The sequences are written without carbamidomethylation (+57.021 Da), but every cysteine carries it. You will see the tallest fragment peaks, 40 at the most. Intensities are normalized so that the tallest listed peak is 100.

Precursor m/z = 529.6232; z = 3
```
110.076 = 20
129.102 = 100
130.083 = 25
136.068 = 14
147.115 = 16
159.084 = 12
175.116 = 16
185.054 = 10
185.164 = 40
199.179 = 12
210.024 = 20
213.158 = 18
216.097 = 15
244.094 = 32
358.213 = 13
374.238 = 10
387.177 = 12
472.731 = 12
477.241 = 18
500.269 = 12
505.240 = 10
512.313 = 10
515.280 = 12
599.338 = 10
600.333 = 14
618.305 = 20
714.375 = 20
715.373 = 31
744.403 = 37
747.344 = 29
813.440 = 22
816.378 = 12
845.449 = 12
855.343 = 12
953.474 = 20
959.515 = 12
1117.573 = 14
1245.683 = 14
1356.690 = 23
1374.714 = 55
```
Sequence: VIEKELKEEDQVK
Confidence: 0.99
Modified residues: none; Calculated mass: 1585.8563 Da; Matched intensity: 49%; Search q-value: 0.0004; Source protein: ATP synthase subunit b (atpF, Q6HAX5); Organism: Bacillus thuringiensis; Measured neutral mass: 1585.848 Da
Assigned peaks:
y1-H2O	129.102
y11	1374.714
a2	185.164
y12^2+	744.403
y6	747.344
y11-H2O	1356.690
y5	618.305
b2	213.158
y1	147.115
y10	1245.683
y9	1117.573
int. IEKE	500.269
y3	374.238
b5	599.338

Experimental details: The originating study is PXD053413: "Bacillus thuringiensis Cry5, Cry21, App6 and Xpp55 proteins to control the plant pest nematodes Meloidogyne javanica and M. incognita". Sample from Bacillus thuringiensis. Protein (10 µg) reduced with DTT, alkylated with iodoacetamide, trypsin digested; nanoLC on C18 (7–40% acetonitrile, 20 min) with data-dependent acquisition on a TripleTOF 6600plus. Protease used: trypsin. The measurements were made on TripleTOF 6600.